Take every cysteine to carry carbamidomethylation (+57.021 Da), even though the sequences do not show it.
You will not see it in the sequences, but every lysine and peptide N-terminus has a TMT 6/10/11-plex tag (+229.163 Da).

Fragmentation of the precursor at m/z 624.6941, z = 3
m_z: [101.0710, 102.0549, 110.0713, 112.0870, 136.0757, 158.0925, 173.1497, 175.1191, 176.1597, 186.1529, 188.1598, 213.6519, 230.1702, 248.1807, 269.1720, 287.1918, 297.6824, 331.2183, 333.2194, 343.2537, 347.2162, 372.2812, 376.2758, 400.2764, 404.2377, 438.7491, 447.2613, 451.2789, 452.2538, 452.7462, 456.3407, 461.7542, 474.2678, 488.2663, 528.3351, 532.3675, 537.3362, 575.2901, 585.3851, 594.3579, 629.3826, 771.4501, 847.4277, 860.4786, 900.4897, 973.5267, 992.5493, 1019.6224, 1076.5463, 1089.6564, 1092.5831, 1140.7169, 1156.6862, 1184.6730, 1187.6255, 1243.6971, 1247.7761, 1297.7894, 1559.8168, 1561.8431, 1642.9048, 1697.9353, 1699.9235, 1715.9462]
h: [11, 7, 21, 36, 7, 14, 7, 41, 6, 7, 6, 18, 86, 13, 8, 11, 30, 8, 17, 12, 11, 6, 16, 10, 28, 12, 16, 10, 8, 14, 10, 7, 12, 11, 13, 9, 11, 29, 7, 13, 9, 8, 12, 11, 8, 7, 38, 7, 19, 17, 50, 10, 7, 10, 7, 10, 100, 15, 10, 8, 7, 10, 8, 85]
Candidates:
#1 GLQTPVKDAGGGTGR | 0.90
PTMs: only the fixed ones; Chemical formula: C74[13C]8H140N22[15N]2O25; Calculated mass: 1871.0631 Da; Error: -1.4 ppm; Explained intensity: 27%; Backbone bonds with an ion: 6 of 14; Protein: Synemin (SYNM, O15061); Location: 595-609; Protein's organism: Homo sapiens; Measured neutral mass: 1871.060 Da
Labelled peaks: imm. Q 101.0710 | imm. R-NH3 112.0870 | y1-NH3 158.0925 | y1 175.1191 | tag ion 230.1702 | b1 287.1918 | a2 372.2812 | b2 400.2764 | b3 528.3351 | y7 575.2901 | b4 629.3826 | y11 1243.6971 | b8 1297.7894

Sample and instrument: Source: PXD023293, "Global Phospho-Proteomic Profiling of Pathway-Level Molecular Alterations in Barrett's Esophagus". The sample was taken from Homo sapiens. Sample conditions: material: esophageal biopsy; multiplexed: Barrett's esophagus, paired adjacent normal and non-Barrett's control biopsies. The peptides come from proteins digested with trypsin. Data were collected on Q Exactive HF-X. The software merged each recognised isotope cluster into one peak at charge 1.